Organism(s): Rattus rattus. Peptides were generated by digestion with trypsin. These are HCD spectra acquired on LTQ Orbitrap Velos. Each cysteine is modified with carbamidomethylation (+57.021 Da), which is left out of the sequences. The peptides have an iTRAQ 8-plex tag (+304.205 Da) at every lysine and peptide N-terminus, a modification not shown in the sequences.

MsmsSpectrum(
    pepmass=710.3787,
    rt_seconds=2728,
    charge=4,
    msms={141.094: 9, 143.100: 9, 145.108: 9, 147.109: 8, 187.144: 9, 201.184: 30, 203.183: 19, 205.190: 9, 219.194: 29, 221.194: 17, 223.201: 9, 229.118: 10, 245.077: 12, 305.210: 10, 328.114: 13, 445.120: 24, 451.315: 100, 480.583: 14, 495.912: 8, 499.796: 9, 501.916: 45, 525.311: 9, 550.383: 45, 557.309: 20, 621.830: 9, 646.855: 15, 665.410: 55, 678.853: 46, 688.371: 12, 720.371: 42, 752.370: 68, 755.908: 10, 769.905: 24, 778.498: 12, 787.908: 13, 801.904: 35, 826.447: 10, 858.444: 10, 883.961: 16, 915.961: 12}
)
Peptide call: NKM[Oxidation]DENM[Oxidation]VIDETLDVK (prob. 99%)
PTMs: oxidation on M3 and oxidation on M7 | Molecular formula: C99[13C]21H204N29[15N]3O41S2 | Matched intensity: 52% | Bond coverage: 12 of 15 | Source protein: Amyloid beta precursor like protein 2 (Aplp2, P15943) | Protein positions: 649-664 | Neutral mass: 2837.486 Da
Fragment matches: y(1) = 451.32; b(7)(2+) = 752.37; y(3) = 665.41; b(6)(2+) = 678.85; y(2) = 550.38; b(8)(2+) = 801.90; b(4)(2+) = 557.31; int DE = 245.08; y(4) = 778.50; b(10)(2+) = 915.96; tag ion = 305.21; int ID = 229.12; b(9)(2+) = 858.44; b(5)(2+) = 621.83; b(3)(2+) = 499.80